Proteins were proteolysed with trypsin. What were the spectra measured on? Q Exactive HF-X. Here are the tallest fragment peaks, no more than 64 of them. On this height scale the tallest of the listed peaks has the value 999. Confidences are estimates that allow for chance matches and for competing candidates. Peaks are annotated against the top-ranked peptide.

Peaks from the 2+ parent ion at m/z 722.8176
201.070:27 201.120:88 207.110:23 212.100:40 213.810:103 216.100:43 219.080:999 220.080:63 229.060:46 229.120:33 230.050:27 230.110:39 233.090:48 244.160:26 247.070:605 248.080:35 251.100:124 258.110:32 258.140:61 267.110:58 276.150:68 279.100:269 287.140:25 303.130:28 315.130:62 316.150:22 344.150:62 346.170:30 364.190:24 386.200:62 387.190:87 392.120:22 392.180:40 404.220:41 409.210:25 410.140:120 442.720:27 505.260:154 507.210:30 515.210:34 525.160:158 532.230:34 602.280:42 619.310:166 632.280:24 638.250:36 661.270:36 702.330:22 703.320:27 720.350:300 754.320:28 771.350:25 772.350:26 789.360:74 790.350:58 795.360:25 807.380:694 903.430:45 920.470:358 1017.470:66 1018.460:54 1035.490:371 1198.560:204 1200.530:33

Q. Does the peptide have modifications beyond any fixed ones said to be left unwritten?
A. No reportable modification.

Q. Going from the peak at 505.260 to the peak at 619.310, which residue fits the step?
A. The gap equals 114.050 and corresponds to asparagine (N), which has a residue mass of 114.043.

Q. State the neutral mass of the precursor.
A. First m/z − 1.00728, then × 2: 1443.621 Da.

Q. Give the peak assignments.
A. 219.080 (a2); 807.380 (y7); 247.070 (b2); 1035.490 (y9); 920.470 (y8); 720.350 (y6); 1198.560 (y10); 619.310 (y5); 525.160 (b4); 505.260 (y4); 410.140 (b3); 387.190 (y3-17); 789.360 (y7-18); 276.150 (y2); 1017.470 (y9-18); 386.200 (y3-18); 258.140 (y2-18); 790.350 (y7-17); 1018.460 (y9-17); 229.060 (b2-18); 903.430 (y8-17); 602.280 (y5-17); 404.220 (y3); 392.180 (int. YDL); 638.250 (b5); 258.110 (int. QE); 303.130 (int. STN); 703.320 (y6-17); 702.330 (y6-18); 392.120 (b3-18); 316.150 (int. DLS)

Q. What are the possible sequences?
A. DMYDLSTNTQEK
ID confidence: 99%

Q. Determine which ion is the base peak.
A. Identity of m/z 219.080: a2 - the first 2 residues (DM), charge 1+, minus CO.

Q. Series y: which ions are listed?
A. y2, y3, y4, y5, y6, y7, y8, y9 and y10.

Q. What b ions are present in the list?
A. b2, b3, b4 and b5.